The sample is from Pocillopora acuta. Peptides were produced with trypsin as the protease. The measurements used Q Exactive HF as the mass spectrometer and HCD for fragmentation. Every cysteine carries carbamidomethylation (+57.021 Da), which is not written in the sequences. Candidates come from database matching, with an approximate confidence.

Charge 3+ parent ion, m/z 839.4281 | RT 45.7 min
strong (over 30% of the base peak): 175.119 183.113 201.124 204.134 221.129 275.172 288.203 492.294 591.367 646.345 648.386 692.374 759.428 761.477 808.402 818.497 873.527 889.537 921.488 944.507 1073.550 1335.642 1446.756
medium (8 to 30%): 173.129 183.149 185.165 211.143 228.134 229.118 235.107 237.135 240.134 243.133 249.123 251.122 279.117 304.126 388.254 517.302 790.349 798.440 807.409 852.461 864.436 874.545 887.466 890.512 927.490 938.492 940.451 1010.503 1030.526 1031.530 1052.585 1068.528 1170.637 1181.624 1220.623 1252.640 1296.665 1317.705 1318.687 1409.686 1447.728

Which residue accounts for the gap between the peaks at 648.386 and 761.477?
The spacing comes out at 113.091. That corresponds to leucine or isoleucine (L/I), residue mass 113.084.

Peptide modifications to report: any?
No modification to report.

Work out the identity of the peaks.
944.507 -> y9; 889.537 -> b10; 648.386 -> b7; 275.172 -> y3; 1073.550 -> y10; 591.367 -> b6; 761.477 -> b8; 818.497 -> b9; 204.134 -> y2; 759.428 -> y7; 1335.642 -> y12; 646.345 -> y6; 492.294 -> b5; 228.134 -> internal-AVG; 1220.623 -> y11; 1296.665 -> b13; 388.254 -> y4; 927.490 -> y9-NH3; 243.133 -> internal-LE; 517.302 -> y5; 1181.624 -> b12; 887.466 -> y8; 235.107 -> internal-AY; 237.135 -> b2; 1052.585 -> b11

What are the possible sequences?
{"VHIAAVGIGAYEDFEGQLEEIAGK": "high, 99%"}

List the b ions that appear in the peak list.
b2, b5, b6, b7, b8, b9, b10, b11, b12 and b13.